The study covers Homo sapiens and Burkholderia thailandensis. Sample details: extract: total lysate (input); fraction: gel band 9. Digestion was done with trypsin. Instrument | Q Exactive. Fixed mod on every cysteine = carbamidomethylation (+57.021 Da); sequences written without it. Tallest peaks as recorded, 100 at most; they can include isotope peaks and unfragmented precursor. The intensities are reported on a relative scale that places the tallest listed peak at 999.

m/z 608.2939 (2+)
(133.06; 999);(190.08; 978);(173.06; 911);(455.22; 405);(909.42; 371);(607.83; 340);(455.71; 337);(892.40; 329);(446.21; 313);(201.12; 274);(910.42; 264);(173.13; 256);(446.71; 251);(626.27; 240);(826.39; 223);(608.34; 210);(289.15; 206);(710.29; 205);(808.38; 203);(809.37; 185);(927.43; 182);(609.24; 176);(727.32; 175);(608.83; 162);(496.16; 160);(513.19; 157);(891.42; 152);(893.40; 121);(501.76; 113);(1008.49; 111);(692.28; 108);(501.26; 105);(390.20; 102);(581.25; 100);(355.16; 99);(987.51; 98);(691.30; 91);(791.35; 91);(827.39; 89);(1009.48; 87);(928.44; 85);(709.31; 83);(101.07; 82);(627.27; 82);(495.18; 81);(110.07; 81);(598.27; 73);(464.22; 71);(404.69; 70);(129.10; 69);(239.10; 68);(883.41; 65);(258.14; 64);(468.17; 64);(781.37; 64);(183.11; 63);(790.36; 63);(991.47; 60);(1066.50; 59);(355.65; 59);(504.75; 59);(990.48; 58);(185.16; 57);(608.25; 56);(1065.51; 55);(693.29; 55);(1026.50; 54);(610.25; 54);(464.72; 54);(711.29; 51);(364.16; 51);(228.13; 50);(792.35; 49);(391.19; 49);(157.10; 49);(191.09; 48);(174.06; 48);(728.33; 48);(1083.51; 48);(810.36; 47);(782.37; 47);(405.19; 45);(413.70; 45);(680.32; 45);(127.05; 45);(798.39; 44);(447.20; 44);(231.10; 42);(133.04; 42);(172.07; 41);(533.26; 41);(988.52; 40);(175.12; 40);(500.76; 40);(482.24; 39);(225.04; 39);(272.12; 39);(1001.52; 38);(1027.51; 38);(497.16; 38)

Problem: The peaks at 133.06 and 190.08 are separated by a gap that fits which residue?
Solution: A residue mass of 57.02, that of glycine (G), matches the observed gap of 57.02.

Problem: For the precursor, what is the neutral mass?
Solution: In daltons, 1214.573, from (m/z − 1.00728) × 2.

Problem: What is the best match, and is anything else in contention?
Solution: QSCHITVTVGN
Conf.: 99%

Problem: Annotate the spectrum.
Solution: 133.06 is y1 +N; 190.08 is y2 +G; 289.15 is y3 +V; 390.20 is y4 +T; 513.19 is b4; 626.27 is b5 +I; 727.32 is b6 +T; 364.16 is b6^2; 826.39 is b7 +V; 413.70 is b7^2; 927.43 is b8 +T; 464.22 is b8^2; 1026.50 is b9 +V; 1083.51 is b10 +G; 172.07 is y2-18; 173.06 is y2-17; 272.12 is y3-17; 495.18 is b4-18; 496.16 is b4-17; 709.31 is b6-18; 710.29 is b6-17; 355.16 is b6-18^2; 355.65 is b6-17^2; 808.38 is b7-18; 404.69 is b7-18^2; 909.42 is b8-18; 455.22 is b8-18^2; 1008.49 is b9-18; 1009.48 is b9-17; 504.75 is b9-18^2; 1065.51 is b10-18; 1066.50 is b10-17; 533.26 is b10-18^2; 101.07 is a1; 598.27 is a5; 798.39 is a7; 129.10 is int(VG-28); 157.10 is int(VG); 173.13 is int(TV-28); 183.11 is int(TV-18); 201.12 is int(TV); 258.14 is int(TVG); 110.07 is immonium H; 133.04 is immonium C(cam); 174.06 is y2-17+i; 191.09 is y2+i; 405.19 is b7-18^2+i; 455.71 is b8-18^2+i; 464.72 is b8^2+i; 497.16 is b4-17+i; 627.27 is b5+i; 728.33 is b6+i; 827.39 is b7+i; 910.42 is b8-18+i; 928.44 is b8+i

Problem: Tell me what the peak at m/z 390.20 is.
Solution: That peak, m/z 390.20, is y4: the last 4 residues (TVGN), charge 1+.

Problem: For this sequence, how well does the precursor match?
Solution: The m/z calculates to 608.2930, so the error is +1.5 ppm.

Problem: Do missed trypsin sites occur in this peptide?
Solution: No, none.